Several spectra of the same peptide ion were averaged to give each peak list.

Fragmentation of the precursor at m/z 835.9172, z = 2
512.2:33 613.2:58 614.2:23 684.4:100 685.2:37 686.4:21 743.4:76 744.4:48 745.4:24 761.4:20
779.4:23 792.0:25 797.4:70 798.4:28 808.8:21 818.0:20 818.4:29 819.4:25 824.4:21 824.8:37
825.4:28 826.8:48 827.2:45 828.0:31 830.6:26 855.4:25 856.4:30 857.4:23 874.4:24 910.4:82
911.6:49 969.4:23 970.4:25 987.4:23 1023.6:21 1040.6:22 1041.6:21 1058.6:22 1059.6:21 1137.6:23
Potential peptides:
1) EAADFNILLATDSYK (confidence 99%)
Formula: C75H115N17O26
Explained intensity: 55%
Cleavages seen: 7 of 14
Order not fixed by the main ion series: E1-F5, D12-K15
Peak labels:
* 684.4 = y6
* 910.4 = y8
* 797.4 = y7
* 613.2 = y5
* 911.6 = y8 isotope
* 826.8 = precursor-H2O(2+)
* 512.2 = y4
* 856.4 = b8-H2O
* 798.4 = y7 isotope
* 970.4 = b9-NH3
* 874.4 = b8
* 969.4 = b9-H2O
* 987.4 = b9
* 1137.6 = y10
* 614.2 = y5 isotope
* 779.4 = y7-H2O
* 1040.6 = b10-H2O
* 1058.6 = b10
* 1023.6 = y9
* 761.4 = b7

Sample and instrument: Sample source (organism): Danio rerio. Dissociation method: CID. The fragment scans are low resolution (about ±0.5 m/z).